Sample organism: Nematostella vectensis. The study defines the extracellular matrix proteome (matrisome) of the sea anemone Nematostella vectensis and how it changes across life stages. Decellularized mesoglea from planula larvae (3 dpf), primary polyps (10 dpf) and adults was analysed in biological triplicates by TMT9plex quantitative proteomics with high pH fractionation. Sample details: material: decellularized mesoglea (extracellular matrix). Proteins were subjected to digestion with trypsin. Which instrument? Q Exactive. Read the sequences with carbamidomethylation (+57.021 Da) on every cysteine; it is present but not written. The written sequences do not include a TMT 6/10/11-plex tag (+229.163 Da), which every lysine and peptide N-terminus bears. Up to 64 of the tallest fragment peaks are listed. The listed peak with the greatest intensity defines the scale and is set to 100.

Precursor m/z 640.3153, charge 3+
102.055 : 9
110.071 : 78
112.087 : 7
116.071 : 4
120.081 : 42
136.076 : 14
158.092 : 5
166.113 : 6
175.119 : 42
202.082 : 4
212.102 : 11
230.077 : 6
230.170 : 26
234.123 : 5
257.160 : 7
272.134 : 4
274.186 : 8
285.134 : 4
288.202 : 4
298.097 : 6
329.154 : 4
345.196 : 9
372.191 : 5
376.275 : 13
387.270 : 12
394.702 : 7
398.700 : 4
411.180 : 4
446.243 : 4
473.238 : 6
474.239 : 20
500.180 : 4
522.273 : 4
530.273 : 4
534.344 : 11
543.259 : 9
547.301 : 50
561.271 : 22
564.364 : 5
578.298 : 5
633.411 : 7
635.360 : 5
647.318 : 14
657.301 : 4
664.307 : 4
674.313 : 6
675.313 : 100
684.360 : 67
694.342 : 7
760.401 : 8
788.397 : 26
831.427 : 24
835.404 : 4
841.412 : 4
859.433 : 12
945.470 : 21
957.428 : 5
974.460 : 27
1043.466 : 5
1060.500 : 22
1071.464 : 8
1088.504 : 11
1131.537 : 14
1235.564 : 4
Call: DESNLAN[Deamidated]NFHCLVR
Chance of being right: 99%
PTMs: deamidation on N7
Molecular formula: C78[13C]4H128N23[15N]O27S
Share of listed intensity explained: 83%
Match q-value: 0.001
Residues whose order the peaks leave open: none
Marked peaks: 102.06 = imm(E); 110.07 = imm(H); 112.09 = imm(R-NH3); 120.08 = imm(F); 158.09 = y1-NH3+; 175.12 = y1+; 202.08 = SN internal; 230.08 = N[Deamidated]N internal; 230.17 = intact tag; 257.16 = y2-NH3+; 274.19 = y2+; 285.13 = FH internal; 298.10 = HC internal; 345.20 = b1+; 387.27 = y3+; 411.18 = HCL internal; 446.24 = a2+; 473.24 = y7++; 474.24 = b2+; 530.27 = y4-NH3+; 543.26 = b3-H2O+; 547.30 = y4+; 561.27 = b3+; 647.32 = a4+; 657.30 = b4-H2O+; 675.31 = b4+; 684.36 = y5+; 760.40 = a5+; 788.40 = b5+; 831.43 = y6+; 859.43 = b6+; 945.47 = y7+; 957.43 = b7-NH3+; 974.46 = b7+; 1043.47 = y8-NH3+; 1060.50 = y8+; 1088.50 = b8+; 1131.54 = y9+; 1235.56 = b9+